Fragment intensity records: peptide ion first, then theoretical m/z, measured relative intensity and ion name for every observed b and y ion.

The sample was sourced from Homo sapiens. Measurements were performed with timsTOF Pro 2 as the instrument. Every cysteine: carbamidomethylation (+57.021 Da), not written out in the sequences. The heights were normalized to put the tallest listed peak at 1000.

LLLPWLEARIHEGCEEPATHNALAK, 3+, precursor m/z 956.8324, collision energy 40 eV
227.175: 693 b2
340.259: 514 b3
516.314: 380 y5
623.392: 531 b5
653.373: 514 y6
670.817: 50 y12²⁺
909.472: 743 b15²⁺
922.510: 56 y9
936.555: 352 b8
1067.011: 564 y19²⁺
1177.092: 547 b20²⁺
1216.592: 564 y21²⁺
1265.119: 1000 y22²⁺

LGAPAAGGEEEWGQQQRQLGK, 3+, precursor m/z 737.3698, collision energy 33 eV
242.150: 319 b3
339.203: 569 b4
410.240: 365 b5
481.277: 309 b6
614.831: 335 y10²⁺
679.352: 569 y11²⁺
729.437: 128 y6
743.873: 237 y12²⁺
808.395: 339 y13²⁺
836.906: 253 y14²⁺
865.416: 303 y15²⁺
900.935: 362 y16²⁺
936.453: 1000 y17²⁺
984.980: 645 y18²⁺
1003.988: 339 b19²⁺
1020.498: 273 y19²⁺
1042.575: 174 y9
1049.009: 513 y20²⁺
1228.655: 164 y10

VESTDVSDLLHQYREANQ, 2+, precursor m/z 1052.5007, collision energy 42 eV
617.300: 449 y5
631.293: 615 b6
780.363: 697 y6
833.352: 624 b8
908.422: 578 y7
946.436: 587 b9
1045.481: 1000 y8
1059.520: 853 b10
1473.708: 229 y12

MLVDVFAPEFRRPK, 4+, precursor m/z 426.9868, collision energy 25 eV
459.227: 591 b4
465.269: 676 y7²⁺
500.788: 807 y8²⁺
558.296: 489 b5
574.322: 1000 y9²⁺

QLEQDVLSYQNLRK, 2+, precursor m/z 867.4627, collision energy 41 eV
416.298: 273 y3
499.251: 1000 b4
614.278: 91 b5
658.399: 529 y5
713.346: 628 b6
821.463: 636 y6
826.430: 843 b7
908.495: 215 y7
1021.579: 248 y8
1363.733: 74 y11

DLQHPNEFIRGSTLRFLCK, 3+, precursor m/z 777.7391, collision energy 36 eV
494.236: 646 b4
625.817: 405 b10²⁺
748.368: 432 b13²⁺
834.374: 500 b7
919.491: 673 y15²⁺
937.529: 255 y7
981.442: 318 b8
988.020: 1000 y16²⁺
1052.049: 382 y17²⁺
1307.649: 573 b11

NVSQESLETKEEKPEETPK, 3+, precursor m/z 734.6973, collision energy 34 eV
214.119: 406 b2
429.209: 320 b4
474.256: 317 y4
558.252: 203 b5
700.351: 389 y6
822.920: 271 y14²⁺
864.918: 206 b15²⁺
887.441: 26 y15²⁺
929.439: 292 b16²⁺
951.471: 312 y16²⁺
957.489: 34 y8
994.987: 1000 y17²⁺
1086.531: 303 y9
1214.626: 211 y10